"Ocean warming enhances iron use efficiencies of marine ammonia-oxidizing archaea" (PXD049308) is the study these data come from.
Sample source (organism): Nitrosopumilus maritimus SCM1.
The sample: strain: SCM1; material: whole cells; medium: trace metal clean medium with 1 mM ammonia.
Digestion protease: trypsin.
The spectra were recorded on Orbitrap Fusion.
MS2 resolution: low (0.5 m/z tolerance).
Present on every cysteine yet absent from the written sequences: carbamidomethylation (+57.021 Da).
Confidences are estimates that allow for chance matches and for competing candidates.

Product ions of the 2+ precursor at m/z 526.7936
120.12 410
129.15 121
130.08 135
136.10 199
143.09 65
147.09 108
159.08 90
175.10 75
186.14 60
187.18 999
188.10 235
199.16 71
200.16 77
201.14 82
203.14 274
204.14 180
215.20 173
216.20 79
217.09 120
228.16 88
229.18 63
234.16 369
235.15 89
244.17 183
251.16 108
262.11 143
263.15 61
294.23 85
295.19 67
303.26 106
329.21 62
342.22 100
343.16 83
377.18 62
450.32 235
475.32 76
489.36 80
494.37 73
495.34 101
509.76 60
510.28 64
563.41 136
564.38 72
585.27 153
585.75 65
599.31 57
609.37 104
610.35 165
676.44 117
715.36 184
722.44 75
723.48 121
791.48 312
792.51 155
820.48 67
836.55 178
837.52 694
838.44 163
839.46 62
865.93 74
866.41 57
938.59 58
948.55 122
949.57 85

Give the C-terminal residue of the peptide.
Lysine (K)

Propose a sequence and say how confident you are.
  NFDLIFVGK [secure]

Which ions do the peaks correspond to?
y2-NH3 (187.18), immonium F (120.12), a2 (234.16), y7 (791.48), y4 (450.32), b2-H2O (244.17), y2 (204.14), y7 isotope (792.51), b5-H2O (585.27), b2 (262.11), y5 (563.41), y1-NH3 (130.08), y1-H2O (129.15), y6 (676.44), y1 (147.09), y3 (303.26), a6 (722.44), b3 (377.18), y2-H2O (186.14), y8 (938.59)

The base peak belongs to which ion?
m/z 187.18 is assigned as y2-NH3, that is, the last 2 residues (GK), charge 1+ after loss of ammonia.

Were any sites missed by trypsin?
Missed cleavages: none.

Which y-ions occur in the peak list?
y1, y2, y3, y4, y5, y6, y7 and y8.

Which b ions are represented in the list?
b2 and b3.